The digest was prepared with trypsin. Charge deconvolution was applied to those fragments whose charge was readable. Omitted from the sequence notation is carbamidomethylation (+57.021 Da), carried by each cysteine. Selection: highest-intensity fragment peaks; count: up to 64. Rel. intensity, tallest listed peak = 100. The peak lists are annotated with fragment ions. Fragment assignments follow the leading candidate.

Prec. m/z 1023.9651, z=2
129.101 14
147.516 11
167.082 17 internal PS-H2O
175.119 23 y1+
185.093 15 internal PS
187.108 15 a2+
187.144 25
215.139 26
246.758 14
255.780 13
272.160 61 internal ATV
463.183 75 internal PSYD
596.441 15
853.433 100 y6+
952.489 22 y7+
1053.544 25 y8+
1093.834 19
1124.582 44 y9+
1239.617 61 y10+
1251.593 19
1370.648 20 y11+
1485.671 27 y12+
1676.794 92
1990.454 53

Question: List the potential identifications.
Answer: DVPSYDMDATVQFFQQR (almost certain, 99%)

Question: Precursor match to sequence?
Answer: Expected m/z 1023.9649; deviation +0.2 ppm.